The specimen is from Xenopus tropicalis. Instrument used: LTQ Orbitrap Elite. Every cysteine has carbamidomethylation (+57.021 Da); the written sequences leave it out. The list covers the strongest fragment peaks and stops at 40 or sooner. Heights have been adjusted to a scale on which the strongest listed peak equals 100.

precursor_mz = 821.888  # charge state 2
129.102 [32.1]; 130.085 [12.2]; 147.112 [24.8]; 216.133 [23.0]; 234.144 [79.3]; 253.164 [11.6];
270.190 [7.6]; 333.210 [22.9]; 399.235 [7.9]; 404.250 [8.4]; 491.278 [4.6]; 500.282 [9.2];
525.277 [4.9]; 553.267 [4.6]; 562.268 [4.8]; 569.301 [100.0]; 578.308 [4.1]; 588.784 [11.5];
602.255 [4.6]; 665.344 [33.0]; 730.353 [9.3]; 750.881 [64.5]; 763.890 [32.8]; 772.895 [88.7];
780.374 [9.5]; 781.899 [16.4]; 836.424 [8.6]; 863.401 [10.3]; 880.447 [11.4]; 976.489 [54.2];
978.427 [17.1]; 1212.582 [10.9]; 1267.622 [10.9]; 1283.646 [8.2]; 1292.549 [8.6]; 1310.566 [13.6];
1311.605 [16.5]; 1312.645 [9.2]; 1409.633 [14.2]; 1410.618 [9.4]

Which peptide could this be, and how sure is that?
{"LRETS(+79.97)PVDSSSAVSK": "98%"}

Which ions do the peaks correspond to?
- 129.102: y(1)-H2O
- 130.085: y(1)-NH3
- 147.112: y(1)
- 216.133: y(2)-H2O
- 234.144: y(2)
- 253.164: b(2)-NH3
- 270.190: b(2)
- 333.210: y(3)
- 399.235: b(3)
- 404.250: y(4)
- 491.278: y(5)
- 500.282: b(4)
- 569.301: b(5)-H3PO4
- 578.308: y(6)
- 665.344: y(7)
- 772.895: precursor-H3PO4++
- 780.374: y(8)
- 863.401: b(7)
- 880.447: b(8)-H3PO4
- 976.489: y(10)
- 978.427: b(8)
- 1212.582: b(12)-H3PO4
- 1292.549: b(12)-H2O
- 1310.566: b(12)
- 1409.633: b(13)
- 1410.618: b(13) isotope

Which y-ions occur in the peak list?
y1, y2, y3, y4, y5, y6, y7, y8 and y10.

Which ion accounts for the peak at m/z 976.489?
The ion observed at m/z 976.489 is y(10). It represents the last 10 residues (PVDSSSAVSK), charge 1+.

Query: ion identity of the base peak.
m/z 569.301 is due to b(5)-H3PO4, that is, the first 5 residues (LRETS), charge 1+ after loss of phosphoric acid.